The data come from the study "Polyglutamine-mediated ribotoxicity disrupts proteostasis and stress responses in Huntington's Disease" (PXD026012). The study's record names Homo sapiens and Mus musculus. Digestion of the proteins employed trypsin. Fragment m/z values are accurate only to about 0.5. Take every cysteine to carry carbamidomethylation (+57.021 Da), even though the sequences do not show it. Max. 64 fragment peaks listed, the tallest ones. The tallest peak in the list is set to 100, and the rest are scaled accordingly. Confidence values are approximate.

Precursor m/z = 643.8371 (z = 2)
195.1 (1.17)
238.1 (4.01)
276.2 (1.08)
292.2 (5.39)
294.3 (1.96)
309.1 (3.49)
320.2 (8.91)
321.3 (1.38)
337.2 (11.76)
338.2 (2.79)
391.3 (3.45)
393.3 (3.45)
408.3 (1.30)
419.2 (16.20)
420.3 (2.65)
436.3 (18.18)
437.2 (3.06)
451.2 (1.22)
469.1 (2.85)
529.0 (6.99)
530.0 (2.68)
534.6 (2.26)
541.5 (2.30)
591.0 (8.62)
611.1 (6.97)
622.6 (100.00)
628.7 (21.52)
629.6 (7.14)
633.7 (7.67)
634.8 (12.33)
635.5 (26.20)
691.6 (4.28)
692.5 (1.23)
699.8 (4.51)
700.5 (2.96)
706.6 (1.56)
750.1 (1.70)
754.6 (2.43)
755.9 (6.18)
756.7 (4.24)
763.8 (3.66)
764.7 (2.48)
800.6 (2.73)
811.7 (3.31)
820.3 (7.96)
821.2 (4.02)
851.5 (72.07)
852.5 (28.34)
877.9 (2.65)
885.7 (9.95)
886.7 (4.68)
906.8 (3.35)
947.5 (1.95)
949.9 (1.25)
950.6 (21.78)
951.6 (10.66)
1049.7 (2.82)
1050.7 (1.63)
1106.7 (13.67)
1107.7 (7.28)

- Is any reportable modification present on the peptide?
  No modifications to list.

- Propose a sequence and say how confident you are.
  QFCSKLGKYR, probability 90%

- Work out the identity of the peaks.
  851.5 y7+, 436.3 b3+, 320.2 y2-H2O+, 419.2 b3-NH3+, 634.8 p-H2O++, 420.3 b3-NH3+ iso1, 437.2 b3+ iso1, 852.5 y7+ iso1

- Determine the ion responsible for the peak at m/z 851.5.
  The peak at m/z 851.5 is the ion y7+, which here means the last 7 residues (SKLGKYR), charge 1+.

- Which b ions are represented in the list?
  b3.

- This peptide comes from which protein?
  Dedicator of cytokinesis protein 10 (DOCK10, Q96BY6, Homo sapiens), residues 545 to 554 (shared; other genes: 1).